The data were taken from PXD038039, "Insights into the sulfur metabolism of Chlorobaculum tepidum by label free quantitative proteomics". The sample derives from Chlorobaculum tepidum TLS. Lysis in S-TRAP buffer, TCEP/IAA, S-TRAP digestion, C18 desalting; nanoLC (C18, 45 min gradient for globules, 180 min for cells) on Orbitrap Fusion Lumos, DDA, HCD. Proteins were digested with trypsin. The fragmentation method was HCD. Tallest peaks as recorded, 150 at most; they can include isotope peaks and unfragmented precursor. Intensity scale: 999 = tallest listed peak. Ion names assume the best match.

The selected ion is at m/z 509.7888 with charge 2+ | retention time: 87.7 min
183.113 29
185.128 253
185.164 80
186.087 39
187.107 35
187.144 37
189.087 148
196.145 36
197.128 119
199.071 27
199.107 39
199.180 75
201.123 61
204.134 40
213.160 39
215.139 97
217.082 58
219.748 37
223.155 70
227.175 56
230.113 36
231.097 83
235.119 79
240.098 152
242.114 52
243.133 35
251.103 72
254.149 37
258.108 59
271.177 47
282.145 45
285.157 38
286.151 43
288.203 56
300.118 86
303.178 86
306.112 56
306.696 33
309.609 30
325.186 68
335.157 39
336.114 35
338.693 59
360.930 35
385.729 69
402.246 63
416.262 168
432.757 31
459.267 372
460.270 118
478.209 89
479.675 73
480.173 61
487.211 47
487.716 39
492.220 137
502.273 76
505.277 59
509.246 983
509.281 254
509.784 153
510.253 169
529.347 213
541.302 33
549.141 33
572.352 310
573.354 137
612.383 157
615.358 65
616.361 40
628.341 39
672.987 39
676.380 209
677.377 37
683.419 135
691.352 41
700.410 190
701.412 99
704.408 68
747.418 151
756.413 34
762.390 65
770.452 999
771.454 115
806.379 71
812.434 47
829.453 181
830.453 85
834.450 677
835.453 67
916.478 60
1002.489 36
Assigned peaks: y2+ at 303.178, y3+ at 416.262, y4+ at 529.347, y5+ at 676.380, y5++ at 338.693, y6+ at 747.418, y7+ at 834.450, b2+ at 185.128, y2-NH3+ at 286.151, y5-CH4SO+ at 612.383, y5-CH4SO++ at 306.696, y6-CH4SO+ at 683.419, y7-CH4SO+ at 770.452, b3-H2O+ at 254.149, b4-H2O+ at 325.186, internal SAM[+15.9949] at 306.112, internal M[+15.9949]LLQ at 502.273, y7-CH4SO+ isotope at 771.454, y7+ isotope at 835.453
Best candidate: AISAM[+15.9949]LLQR
Reliability: 99%
Molecular formula: C43H79N13O13S
Calculated mass: 1017.5641 Da
Matched intensity: 36%
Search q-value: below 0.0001
Protein: Alcohol dehydrogenase, iron-containing (CT0951, Q8KDU3)
Species: Chlorobaculum tepidum
Observed mass: 1017.563 Da